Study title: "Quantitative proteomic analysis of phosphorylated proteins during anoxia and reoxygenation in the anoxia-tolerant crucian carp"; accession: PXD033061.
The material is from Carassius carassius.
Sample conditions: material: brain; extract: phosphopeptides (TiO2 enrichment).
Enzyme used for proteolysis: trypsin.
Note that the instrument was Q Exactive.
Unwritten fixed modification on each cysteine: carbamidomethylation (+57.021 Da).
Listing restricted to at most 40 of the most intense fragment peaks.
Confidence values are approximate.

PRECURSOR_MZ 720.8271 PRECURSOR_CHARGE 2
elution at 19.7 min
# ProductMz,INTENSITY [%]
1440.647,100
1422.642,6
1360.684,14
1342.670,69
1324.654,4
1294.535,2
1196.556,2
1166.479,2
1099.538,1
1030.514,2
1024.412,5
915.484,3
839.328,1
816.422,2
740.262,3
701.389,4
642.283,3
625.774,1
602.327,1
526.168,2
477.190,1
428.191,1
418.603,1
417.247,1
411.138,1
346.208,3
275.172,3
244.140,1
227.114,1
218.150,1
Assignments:
218.150,y2
275.172,y3
346.208,y4
417.247,y5
602.327,y7
701.389,y8
816.422,y9
915.484,y10
1030.514,y11
244.140,b2
411.138,b3
526.168,b4
740.262,b6
839.328,b7
477.190,b8^2+
1024.412,b9
1166.479,b11
1294.535,b13
1099.538,y12-98
227.114,b2-17
428.191,b4-98
642.283,b6-98
1196.556,b13-98
1440.647,parent
Suggested sequence: SRS[Phospho]DVDVNAAAGAK
Certainty: 0.95
Competing matches: n/a
Calculated mass: 1439.6406 Da; Intensity explained: 61%; Cleavages seen: 12 of 13; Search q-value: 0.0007; Neutral mass: 1439.640 Da; Order not shown by the fragments: S1-R2